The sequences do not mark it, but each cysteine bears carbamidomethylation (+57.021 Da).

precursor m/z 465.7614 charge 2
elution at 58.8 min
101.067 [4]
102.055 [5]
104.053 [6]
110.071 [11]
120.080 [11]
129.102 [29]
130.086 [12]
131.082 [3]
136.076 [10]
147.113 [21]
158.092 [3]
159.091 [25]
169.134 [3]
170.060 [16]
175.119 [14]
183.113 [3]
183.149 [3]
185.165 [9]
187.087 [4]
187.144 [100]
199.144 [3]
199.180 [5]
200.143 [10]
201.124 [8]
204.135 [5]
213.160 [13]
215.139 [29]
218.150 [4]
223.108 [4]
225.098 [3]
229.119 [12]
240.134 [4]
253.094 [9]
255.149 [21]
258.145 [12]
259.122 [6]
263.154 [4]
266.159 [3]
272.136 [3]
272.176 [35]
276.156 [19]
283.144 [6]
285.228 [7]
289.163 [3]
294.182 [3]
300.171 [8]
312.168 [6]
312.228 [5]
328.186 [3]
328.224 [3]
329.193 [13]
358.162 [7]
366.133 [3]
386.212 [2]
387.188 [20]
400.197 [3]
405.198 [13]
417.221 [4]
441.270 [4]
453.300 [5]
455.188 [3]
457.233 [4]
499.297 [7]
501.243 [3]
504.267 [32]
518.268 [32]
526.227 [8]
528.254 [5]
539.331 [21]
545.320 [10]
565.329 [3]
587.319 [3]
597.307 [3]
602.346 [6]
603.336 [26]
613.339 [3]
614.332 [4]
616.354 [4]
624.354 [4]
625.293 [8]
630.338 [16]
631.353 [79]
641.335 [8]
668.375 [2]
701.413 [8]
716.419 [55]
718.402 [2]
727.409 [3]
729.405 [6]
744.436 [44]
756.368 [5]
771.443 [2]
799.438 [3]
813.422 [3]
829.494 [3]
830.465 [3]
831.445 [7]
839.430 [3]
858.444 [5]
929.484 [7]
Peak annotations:
- y1, 175.12
- y2, 289.16
- y3, 417.22
- y4, 518.27
- y5, 631.35
- y6, 744.44
- b2, 300.17
- y1-NH3, 158.09
- y2-NH3, 272.14
- y3-NH3, 400.20
- y4-NH3, 501.24
- y5-H2O, 613.34
- y5-NH3, 614.33
- y6-NH3, 727.41
- b5-H2O, 624.35
- a2, 272.18
- Imm-W, 159.09
Peptide call: WLITQNR
Confidence in the match: 99%
Close rivals: -
PTMs: none
Calculated monoisotopic mass: 929.5083 Da
Precursor mass error: -0.1 ppm
Matched intensity: 25%
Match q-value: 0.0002
Measured neutral mass: 929.508 Da
Order not fixed by the main ion series: none
Probable co-eluting peptide: TLLVVEEK, charge 2, m/z 465.78; its peaks: y1 147.11, b2 215.14, y2 276.16, b3 328.22, y3 405.20, y4 504.27, y5 603.34, y6 716.42

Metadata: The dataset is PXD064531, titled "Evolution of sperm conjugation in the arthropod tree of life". The sample: organism: Cuerna striata; material: spermatostyles (pooled from several males); extract: SDS-PAGE gel slice, in-gel tryptic digest; fraction: gel slice 3. Digestion protease: trypsin. Acquisition instrument: Orbitrap Fusion Lumos.